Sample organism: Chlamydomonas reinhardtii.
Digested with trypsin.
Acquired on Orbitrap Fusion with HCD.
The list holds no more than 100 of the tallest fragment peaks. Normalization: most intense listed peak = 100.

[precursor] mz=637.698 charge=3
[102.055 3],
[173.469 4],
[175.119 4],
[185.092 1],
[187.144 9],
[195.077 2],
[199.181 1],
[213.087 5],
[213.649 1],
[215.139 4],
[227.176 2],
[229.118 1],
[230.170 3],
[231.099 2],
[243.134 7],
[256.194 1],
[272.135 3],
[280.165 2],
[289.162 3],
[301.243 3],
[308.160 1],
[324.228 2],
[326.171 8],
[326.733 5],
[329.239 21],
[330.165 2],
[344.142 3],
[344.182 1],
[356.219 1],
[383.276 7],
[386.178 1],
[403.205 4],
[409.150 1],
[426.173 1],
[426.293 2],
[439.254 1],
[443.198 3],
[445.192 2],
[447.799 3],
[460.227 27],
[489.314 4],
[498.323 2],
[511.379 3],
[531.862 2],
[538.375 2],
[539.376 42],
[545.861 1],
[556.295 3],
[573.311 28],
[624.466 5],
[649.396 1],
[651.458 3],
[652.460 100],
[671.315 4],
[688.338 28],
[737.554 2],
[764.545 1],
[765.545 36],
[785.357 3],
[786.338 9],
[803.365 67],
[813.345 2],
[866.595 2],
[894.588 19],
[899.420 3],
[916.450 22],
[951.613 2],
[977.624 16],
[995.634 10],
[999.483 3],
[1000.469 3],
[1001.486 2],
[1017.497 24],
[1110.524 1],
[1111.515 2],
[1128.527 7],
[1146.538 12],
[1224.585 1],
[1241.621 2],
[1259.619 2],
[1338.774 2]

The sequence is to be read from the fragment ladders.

The neutral mass calculated from the precursor m/z 637.698 and charge 3+ is 1910.072 Da.

Take water plus a proton (19.018) as the start and read the y series from the C-terminus:
y1 175.119: +156.101 = R
y2 289.162: +114.043 = N
y3 403.205: +114.043 = N
y4 460.227: +57.022 = G
y5 573.311: +113.084 = L/I
y6 688.338: +115.027 = D
y7 803.365: +115.027 = D
y8 916.450: +113.085 = L/I
y9 1017.497: +101.047 = T
y10 1146.538: +129.041 = E
y11 1259.619: +113.081 = L/I
Intact peptide (MH+) less the final y ion: 651.46 = a gap that this step does not resolve

The b ions, taken from the N-terminus, build up from a proton (1.007):
b1 329.239: +328.232 = V with the terminal +229.16
b2 426.293: +97.054 = P
b3 539.376: +113.083 = L/I
b4 652.460: +113.084 = L/I
b5 765.545: +113.085 = L/I
b6 894.588: +129.043 = E
b7 995.634: +101.046 = T
b(n) 1338.774: +343.140 = a gap that this step does not resolve

matched_peptide = [TMT6plex]-VPILLETIDDLGNNR; calculated_mass = 1910.068 Da. The mass differences alone cannot distinguish L from I.

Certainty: very strong, 99%
Peak identities:
mz,ion
102.055,E immonium
175.119,y1+
187.144,internal-TI-CO
199.181,internal-IL-CO
213.087,internal-ET-H2O
215.139,internal-TI
227.176,internal-IL
229.118,internal-ID
230.170,intact tag
231.099,internal-ET
243.134,internal-LE
272.135,y2-NH3+
289.162,y2+
301.243,a1+
324.228,internal-PIL
326.171,internal-LET-H2O
329.239,b1+
330.165,internal-TID
344.182,internal-LET
356.219,internal-LLE
386.178,y3-NH3+
403.205,y3+
426.293,b2+
443.198,y4-NH3+
445.192,internal-TIDD
460.227,y4+
511.379,a3+
539.376,b3+
573.311,y5+
624.466,a4+
652.460,b4+
671.315,y6-NH3+
688.338,y6+
737.554,a5+
765.545,b5+
785.357,y7-H2O+
786.338,y7-NH3+
803.365,y7+
866.595,a6+
894.588,b6+
899.420,y8-NH3+
916.450,y8+
977.624,b7-H2O+
995.634,b7+
999.483,y9-H2O+
1000.469,y9-NH3+
1017.497,y9+
1128.527,y10-H2O+
1146.538,y10+
1241.621,y11-H2O+
1259.619,y11+
1338.774,b10+